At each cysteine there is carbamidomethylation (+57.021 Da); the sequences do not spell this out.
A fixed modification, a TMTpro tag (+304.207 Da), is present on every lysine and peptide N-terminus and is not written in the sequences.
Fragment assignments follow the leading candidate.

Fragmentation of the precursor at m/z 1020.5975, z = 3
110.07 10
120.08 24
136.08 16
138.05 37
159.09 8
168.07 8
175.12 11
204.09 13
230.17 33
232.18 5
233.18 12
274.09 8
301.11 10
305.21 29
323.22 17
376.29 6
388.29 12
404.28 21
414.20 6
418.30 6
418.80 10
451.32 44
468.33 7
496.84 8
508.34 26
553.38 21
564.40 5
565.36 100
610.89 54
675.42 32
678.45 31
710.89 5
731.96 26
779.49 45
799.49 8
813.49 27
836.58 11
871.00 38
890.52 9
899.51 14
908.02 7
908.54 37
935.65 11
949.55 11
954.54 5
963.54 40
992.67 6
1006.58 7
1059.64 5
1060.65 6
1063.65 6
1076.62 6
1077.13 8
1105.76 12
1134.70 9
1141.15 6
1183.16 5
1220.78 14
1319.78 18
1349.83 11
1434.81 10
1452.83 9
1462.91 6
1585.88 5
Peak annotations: y(3) (565.36); b(6)++ (610.89); y(5) (779.49); y(1) (451.32); b(12)++ (963.54); b(10)++ (871.00); y(6) (908.54); b(7)++ (675.42); y(4) (678.45); intact tag (305.21); b(9)++ (813.49); b(8)++ (731.96); y(2) (508.34); b(5)++ (553.38); b(1) (404.28); y(10) (1319.78); imm Y (136.08); b(6) (1220.78); b(11)++ (899.51); b(5) (1105.76); b(3) (935.65); b(7) (1349.83); b(2) (836.58); y(11) (1434.81); b(2)++ (418.80); internal-N[Deamidated]GQ (301.11); y(8) (1134.70); y(6)-H2O (890.52); b(4)++ (496.84); b(14)++ isotope (1077.13); b(3)++ (468.33); a(1) (376.29); b(8) (1462.91); b(4) (992.67); internal-N[Deamidated]GQI (414.20); b(15)++ (1141.15); b(14)++ (1076.62); b(16)-NH3++ (1183.16); b(12)-H2O++ (954.54)
Possible sequences:
1) VKVGLN[Deamidated]ELYN[Deamidated]GQILETIGGK (near certain)
Mods: deamidation on N6 and deamidation on N10; Molecular formula: C120[13C]21H234N26[15N]6O41; Calculated monoisotopic mass: 3058.7736 Da; Precursor mass error: -1.0 ppm; Intensity explained: 74%; Cleavages seen: 18 of 19; Taxon: Homo sapiens; Residues whose order the peaks leave open: none

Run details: The material is from Homo sapiens. Proteolytic enzyme: trypsin. For these measurements the instrument was Orbitrap Exploris 480 and fragmentation was done by HCD.